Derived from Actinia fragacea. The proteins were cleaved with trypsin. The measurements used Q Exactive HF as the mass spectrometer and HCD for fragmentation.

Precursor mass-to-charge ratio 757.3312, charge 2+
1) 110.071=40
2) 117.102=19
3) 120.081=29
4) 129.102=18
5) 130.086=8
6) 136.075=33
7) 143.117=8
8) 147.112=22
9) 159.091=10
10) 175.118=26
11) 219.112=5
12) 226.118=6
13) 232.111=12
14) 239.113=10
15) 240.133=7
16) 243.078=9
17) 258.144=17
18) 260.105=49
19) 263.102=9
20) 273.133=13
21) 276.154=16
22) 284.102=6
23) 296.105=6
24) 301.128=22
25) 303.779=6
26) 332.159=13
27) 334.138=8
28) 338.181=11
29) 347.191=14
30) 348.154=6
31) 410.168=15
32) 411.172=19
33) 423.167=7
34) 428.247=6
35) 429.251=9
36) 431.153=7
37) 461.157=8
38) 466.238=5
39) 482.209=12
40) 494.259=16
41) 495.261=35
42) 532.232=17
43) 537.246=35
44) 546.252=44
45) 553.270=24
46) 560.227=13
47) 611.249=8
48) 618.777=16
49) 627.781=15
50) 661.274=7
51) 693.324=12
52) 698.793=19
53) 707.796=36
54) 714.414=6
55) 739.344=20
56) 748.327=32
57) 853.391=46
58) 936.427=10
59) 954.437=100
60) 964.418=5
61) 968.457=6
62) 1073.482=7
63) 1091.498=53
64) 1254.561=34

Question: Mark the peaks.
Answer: [(110.071, "H immonium"), (136.075, "Y immonium"), (159.091, "W immonium"), (175.118, "y1"), (232.111, "a2"), (239.113, "internal HT"), (260.105, "b2"), (273.133, "internal YH-CO"), (301.128, "internal YH"), (338.181, "y2"), (423.167, "b3"), (461.157, "internal C(+57.02)YH"), (466.238, "y3"), (532.232, "a4"), (537.246, "y8-H2O++"), (546.252, "y8++"), (553.270, "y4"), (560.227, "b4"), (618.777, "y9-H2O++"), (627.781, "y9++"), (661.274, "b5"), (698.793, "y10-H2O++"), (707.796, "y10++"), (739.344, "y5"), (748.327, "precursor-H2O++"), (853.391, "y6"), (936.427, "y7-H2O"), (954.437, "y7"), (1073.482, "y8-H2O"), (1091.498, "y8"), (1254.561, "y9")]

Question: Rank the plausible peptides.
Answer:
  VC(+57.02)YHTNWSQYR	99%

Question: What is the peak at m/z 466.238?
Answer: It is y3 at m/z 466.238: the last 3 residues (QYR), charge 1+.